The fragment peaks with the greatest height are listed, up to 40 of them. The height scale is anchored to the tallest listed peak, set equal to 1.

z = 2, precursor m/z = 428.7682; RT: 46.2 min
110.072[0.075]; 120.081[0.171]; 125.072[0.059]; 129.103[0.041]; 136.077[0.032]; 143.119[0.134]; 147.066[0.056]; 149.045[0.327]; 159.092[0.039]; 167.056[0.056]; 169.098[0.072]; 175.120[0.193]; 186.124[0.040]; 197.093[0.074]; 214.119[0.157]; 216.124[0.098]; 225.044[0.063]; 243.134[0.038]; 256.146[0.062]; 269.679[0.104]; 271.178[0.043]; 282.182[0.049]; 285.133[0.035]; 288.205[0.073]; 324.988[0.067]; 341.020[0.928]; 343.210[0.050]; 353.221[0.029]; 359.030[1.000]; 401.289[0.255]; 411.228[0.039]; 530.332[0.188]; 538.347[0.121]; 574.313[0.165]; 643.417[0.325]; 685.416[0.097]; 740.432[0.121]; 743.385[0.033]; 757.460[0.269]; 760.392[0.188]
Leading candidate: VNLEILR
P(correct): 0.99
Other contenders: none close
Modified residues: none | Formula: C38H69N11O11 | Intensity explained: 29% | Cleavages seen: 6 of 6 | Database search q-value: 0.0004 | From protein: Sorting assembly machinery 50 kDa subunit (SAM50, P53969) | Residues: 158-164 | Taxon: Saccharomyces cerevisiae
Peaks accounted for: y1 (175.120), y2 (288.205), y3 (401.289), y4 (530.332), y5 (643.417), y6 (757.460), b2 (214.119), y2-NH3 (271.178), y6-NH3 (740.432), b2-NH3 (197.093), a2 (186.124)

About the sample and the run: Sample from Saccharomyces cerevisiae. Sample details: material: mitochondria; genotype: fmp40 deletion; method: Orbitrap Exploris 480, DDA positive mode. Protease for the digest: trypsin. Peptides were fragmented with HCD.